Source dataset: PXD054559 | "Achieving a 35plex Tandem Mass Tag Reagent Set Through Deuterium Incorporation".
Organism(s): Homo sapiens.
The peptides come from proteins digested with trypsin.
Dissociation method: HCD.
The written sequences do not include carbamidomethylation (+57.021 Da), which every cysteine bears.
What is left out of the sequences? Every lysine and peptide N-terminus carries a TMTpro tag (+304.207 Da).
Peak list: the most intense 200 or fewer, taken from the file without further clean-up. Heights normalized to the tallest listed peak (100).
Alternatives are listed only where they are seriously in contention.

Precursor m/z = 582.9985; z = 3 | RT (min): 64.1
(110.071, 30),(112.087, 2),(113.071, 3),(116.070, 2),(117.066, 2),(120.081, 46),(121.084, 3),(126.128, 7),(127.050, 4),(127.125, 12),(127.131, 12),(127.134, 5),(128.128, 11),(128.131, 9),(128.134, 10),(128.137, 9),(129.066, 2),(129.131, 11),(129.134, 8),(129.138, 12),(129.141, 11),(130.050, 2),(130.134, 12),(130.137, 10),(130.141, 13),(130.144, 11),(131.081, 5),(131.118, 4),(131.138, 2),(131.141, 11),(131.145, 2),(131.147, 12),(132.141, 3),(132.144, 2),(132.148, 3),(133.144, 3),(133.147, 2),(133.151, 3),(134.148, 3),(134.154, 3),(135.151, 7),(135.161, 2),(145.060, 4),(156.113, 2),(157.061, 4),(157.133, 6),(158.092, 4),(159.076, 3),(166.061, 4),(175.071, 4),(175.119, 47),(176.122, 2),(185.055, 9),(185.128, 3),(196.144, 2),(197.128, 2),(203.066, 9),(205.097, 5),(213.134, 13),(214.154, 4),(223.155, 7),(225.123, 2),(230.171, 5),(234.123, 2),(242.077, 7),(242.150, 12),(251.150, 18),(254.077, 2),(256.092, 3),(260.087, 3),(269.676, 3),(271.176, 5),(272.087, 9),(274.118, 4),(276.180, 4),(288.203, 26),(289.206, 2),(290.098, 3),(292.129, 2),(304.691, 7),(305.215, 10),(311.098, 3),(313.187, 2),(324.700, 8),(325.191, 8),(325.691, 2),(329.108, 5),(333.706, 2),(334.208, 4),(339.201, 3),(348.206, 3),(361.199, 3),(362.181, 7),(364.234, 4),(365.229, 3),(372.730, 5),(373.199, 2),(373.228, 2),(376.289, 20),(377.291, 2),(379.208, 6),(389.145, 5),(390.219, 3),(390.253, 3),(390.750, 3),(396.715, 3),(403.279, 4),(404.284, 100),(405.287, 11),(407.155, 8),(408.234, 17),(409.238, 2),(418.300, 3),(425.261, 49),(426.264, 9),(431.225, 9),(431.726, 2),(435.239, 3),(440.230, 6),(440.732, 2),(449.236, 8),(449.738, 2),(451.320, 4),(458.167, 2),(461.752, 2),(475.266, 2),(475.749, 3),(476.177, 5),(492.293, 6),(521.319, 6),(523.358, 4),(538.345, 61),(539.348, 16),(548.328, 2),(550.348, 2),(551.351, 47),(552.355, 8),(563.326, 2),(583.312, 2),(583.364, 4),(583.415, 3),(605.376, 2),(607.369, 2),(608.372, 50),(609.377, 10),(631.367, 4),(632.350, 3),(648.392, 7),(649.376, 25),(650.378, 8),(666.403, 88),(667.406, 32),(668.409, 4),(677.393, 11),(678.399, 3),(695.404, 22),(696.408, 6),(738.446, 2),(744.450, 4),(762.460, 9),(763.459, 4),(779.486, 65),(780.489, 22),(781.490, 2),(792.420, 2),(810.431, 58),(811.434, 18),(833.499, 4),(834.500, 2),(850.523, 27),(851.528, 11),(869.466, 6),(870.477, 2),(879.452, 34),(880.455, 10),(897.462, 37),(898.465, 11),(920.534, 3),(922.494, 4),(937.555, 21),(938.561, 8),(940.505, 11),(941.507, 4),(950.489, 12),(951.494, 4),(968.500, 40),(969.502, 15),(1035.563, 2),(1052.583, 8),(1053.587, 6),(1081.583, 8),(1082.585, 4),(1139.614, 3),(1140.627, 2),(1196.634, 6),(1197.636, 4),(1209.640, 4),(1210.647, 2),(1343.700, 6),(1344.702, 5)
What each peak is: 175.119 [y1 +R], 288.203 [y2 +L], 425.261 [y3 +H], 213.134 [y3++], 538.345 [y4 +I], 269.676 [y4++], 666.403 [y5 +Q], 333.706 [y5++], 779.486 [y6 +L], 850.523 [y7 +A], 937.555 [y8 +S], 1052.583 [y9 +D], 1139.614 [y10 +S], 1196.634 [y11 +G], 1343.700 [y12 +F], 404.284 [b1 +V], 551.351 [b2 +F], 608.372 [b3 +G], 695.404 [b4 +S], 810.431 [b5 +D], 897.462 [b6 +S], 968.500 [b7 +A], 1081.583 [b8 +L], 1209.640 [b9 +Q], 158.092 [y1-NH3], 271.176 [y2-NH3], 408.234 [y3-NH3], 521.319 [y4-NH3], 649.376 [y5-NH3], 325.191 [y5-NH3++], 762.460 [y6-NH3], 833.499 [y7-NH3], 920.534 [y8-NH3], 1035.563 [y9-NH3], 677.393 [b4-H2O], 792.420 [b5-H2O], 879.452 [b6-H2O], 950.489 [b7-H2O], 376.289 [a1], 523.358 [a2], 667.406 [a4], 869.466 [a6], 940.505 [a7], 1053.587 [a8], 117.066 [int(GS-CO)], 127.050 [int(GS-H2O)], 131.081 [int(SA-CO)], 145.060 [int(GS)], 157.133 [int(AL-CO)], 159.076 [int(SA)], 175.071 [int(SD-CO)], 185.055 [int(SD-H2O)], 185.128 [int(AL)], 203.066 [int(SD)], 205.097 [int(FG)], 214.154 [int(LQ-CO)], 223.155 [int(IH-CO)], 242.077 [int(GSD-H2O)], 242.150 [int(LQ)], 251.150 [int(IH)], 260.087 [int(GSD)], 272.087 [int(SDS-H2O)], 274.118 [int(FGS-H2O)], 290.098 [int(SDS)], 292.129 [int(FGS)], 313.187 [int(ALQ)], 364.234 [int(IHL)], 379.208 [int(QIH)], 407.155 [int(FGSD)], 492.293 [int(LQIH)], 110.071 [immonium H], 112.087 [immonium R-NH3], 120.081 [immonium F], 305.215 [intact tag], 126.128 [reporter ion], 127.125 [reporter ion], 127.131 [reporter ion], 127.134 [reporter ion], 128.128 [reporter ion], 128.131 [reporter ion], 128.134 [reporter ion], 128.137 [reporter ion], 129.131 [reporter ion], 129.134 [reporter ion], 129.138 [reporter ion], 129.141 [reporter ion], 130.134 [reporter ion], 130.137 [reporter ion], 130.141 [reporter ion], 130.144 [reporter ion], 131.138 [reporter ion], 131.141 [reporter ion], 131.145 [reporter ion], 131.147 [reporter ion], 132.141 [reporter ion], 132.144 [reporter ion], 132.148 [reporter ion], 133.144 [reporter ion], 133.147 [reporter ion], 133.151 [reporter ion], 134.148 [reporter ion], 134.154 [reporter ion], 135.151 [reporter ion], 135.161 [reporter ion], 121.084 [immonium F 13C], 176.122 [y1 13C], 289.206 [y2 13C], 325.691 [y5-NH3++ 13C], 377.291 [a1 13C], 405.287 [b1 13C], 409.238 [y3-NH3 13C], 426.264 [y3 13C], 539.348 [y4 13C], 552.355 [b2 13C], 609.377 [b3 13C], 650.378 [y5-NH3 13C], 668.409 [a4 13C], 678.399 [b4-H2O 13C], 696.408 [b4 13C], 763.459 [y6-NH3 13C], 780.489 [y6 13C], 781.490 [y6 13C2], 811.434 [b5 13C], 834.500 [y7-NH3 13C], 851.528 [y7 13C], 870.477 [a6 13C], 880.455 [b6-H2O 13C], 898.465 [b6 13C], 938.561 [y8 13C], 941.507 [a7 13C], 951.494 [b7-H2O 13C], 969.502 [b7 13C], 1082.585 [b8 13C], 1140.627 [y10 13C], 1197.636 [y11 13C], 1210.647 [b9 13C], 1344.702 [y12 13C]
Putative peptide: VFGSDSALQIHLR (0.99)
Modifications: only the fixed ones | Elemental formula: C72[13C]7H128N20[15N]2O22 | Theoretical neutral mass: 1745.9749 Da | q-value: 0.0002 | Measured neutral mass: 1745.974 Da | Order taken from the database: none